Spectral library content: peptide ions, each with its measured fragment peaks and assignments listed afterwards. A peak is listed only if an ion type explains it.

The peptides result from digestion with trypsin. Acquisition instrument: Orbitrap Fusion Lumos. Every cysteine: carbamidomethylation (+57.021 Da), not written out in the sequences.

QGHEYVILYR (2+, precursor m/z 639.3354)
110.071, 559 Imm-H
136.076, 199 Imm-Y
168.076, 160 b2-H2O
175.119, 257 y1
306.119, 366 b3-NH3
321.154, 112 y2-NH3
323.144, 91 b3
338.180, 105 y2
435.162, 304 b4-NH3
451.265, 187 y3
564.351, 365 y4
598.228, 92 b5-NH3
663.417, 356 y5
697.290, 140 b6-NH3
826.481, 999 y6
955.521, 417 y7
1092.581, 176 y8
P(correct): 0.99